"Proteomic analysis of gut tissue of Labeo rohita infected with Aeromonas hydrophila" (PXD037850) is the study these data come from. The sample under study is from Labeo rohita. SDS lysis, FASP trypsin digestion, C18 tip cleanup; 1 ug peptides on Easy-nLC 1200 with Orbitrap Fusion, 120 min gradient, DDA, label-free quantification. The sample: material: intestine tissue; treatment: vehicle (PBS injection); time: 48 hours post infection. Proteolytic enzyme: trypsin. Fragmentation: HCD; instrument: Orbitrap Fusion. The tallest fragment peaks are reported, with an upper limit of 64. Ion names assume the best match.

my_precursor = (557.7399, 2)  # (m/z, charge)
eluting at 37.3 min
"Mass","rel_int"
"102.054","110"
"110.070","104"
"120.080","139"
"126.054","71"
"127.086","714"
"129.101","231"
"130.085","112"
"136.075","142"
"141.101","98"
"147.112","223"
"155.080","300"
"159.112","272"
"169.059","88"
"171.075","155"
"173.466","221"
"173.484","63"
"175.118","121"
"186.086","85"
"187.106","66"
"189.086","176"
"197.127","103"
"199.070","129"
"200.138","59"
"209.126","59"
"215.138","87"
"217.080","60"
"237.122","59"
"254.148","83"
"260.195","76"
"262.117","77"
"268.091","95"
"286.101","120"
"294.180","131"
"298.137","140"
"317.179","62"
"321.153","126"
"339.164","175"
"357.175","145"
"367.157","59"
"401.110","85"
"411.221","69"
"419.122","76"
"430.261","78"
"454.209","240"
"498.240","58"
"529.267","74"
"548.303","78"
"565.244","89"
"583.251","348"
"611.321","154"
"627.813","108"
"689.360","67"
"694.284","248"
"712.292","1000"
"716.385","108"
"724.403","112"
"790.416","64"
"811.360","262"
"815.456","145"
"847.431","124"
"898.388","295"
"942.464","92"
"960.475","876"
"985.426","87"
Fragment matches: 147.11 = y(1) +K, 294.18 = y(2) +F, 454.21 = y(3) +C[+57.0215], 583.25 = y(4) +E, 712.29 = y(5) +E, 811.36 = y(6) +V, 898.39 = y(7) +S, 985.43 = y(8) +S, 217.08 = b(2) +ES, 129.10 = y(1)-H2O, 130.09 = y(1)-NH3, 565.24 = y(4)-H2O, 694.28 = y(5)-H2O, 199.07 = b(2)-H2O, 286.10 = b(3)-H2O, 102.05 = a(1), 189.09 = a(2), 401.11 = internal EEC[+57.0215]-H2O, 419.12 = internal EEC[+57.0215], 120.08 = imm. F
Candidate sequences:
#1 ESSVEEC[+57.0215]FK [near certain]
Mods: carbamidomethylation on C7
Molecular formula: C46H71N11O19S
Theoretical neutral mass: 1113.4648 Da
Bonds covered: 8 of 8
Neutral mass: 1113.465 Da
Residues the ladder does not order: none